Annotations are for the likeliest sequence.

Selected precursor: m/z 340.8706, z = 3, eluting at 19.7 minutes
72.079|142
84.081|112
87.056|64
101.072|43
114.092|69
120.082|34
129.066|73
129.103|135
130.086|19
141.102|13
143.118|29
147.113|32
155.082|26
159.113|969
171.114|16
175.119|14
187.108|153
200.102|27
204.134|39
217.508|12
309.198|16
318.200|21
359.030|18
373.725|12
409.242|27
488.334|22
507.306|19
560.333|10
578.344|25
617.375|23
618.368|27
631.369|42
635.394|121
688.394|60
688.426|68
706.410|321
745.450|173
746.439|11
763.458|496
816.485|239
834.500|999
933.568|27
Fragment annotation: 834.50 (y8); 159.11 (a2); 763.46 (y7); 187.11 (b2); 72.08 (V immonium); 129.10 (y1-H2O); 635.39 (y5); 84.08 (K-NH3 immonium); 129.07 (AG internal); 101.07 (AG-CO internal); 204.13 (y2); 120.08 (F immonium); 147.11 (y1); 143.12 (VA-CO internal); 618.37 (y5-NH3); 933.57 (y9); 409.24 (b8 2+); 200.10 (AGA internal); 488.33 (y4); 318.20 (y5 2+); 130.09 (y1-NH3); 171.11 (VA internal); 373.73 (y7-NH3 2+); 746.44 (y7-NH3)
Rank 1: SVAGAFRKGK [near certain, 99%]
Modified residues: none; Cleavages seen: 7 of 9; Residues whose order the peaks leave open: G4-A5, R7-K8

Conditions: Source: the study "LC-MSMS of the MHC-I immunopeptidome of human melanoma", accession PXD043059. Taxonomy: Homo sapiens. Experimental condition: extract: MHC class I immunoprecipitated peptides. Digestion: none; peptides measured without protease treatment. Acquired on orbitrap.